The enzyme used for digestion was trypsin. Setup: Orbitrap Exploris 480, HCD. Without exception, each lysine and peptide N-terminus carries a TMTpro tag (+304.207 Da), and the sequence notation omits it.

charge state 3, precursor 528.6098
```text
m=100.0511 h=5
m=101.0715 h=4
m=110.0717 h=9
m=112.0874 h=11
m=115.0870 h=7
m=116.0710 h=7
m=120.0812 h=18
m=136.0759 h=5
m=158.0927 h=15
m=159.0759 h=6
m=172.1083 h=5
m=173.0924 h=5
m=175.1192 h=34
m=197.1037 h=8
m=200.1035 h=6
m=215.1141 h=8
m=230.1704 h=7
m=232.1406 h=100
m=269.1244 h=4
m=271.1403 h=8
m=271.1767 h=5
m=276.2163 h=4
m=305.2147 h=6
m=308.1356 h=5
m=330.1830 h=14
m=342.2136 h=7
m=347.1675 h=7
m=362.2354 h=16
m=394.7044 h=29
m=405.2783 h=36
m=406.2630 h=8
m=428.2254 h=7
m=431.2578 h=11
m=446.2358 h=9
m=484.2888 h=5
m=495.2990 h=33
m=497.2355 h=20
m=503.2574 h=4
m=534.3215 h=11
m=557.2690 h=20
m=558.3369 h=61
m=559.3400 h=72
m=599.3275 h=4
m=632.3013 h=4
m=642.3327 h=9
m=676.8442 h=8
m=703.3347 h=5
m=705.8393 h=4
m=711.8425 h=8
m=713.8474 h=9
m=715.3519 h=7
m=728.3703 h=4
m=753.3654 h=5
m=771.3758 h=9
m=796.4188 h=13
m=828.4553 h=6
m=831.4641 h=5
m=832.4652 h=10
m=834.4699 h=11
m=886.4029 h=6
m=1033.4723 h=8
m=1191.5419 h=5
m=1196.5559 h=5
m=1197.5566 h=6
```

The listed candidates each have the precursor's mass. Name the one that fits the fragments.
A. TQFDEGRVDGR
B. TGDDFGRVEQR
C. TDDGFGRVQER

Candidate A.

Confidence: confident, 99%
Explained peaks: 101.07: Q immonium | 112.09: R-17 immonium | 120.08: F immonium | 158.09: y1-17 | 175.12: y1 | 215.11: y2-17 | 232.14: y2 | 305.21: whole tag | 330.18: y6^2+ | 347.17: y3 | 394.70: y7^2+ | 406.26: b1 | 428.23: y4-18 | 446.24: y4 | 534.32: b2 | 642.33: y6-17 | 676.84: b9^2+ | 771.38: y7-17 | 796.42: b4 | 886.40: y8-17 | 1033.47: y9-17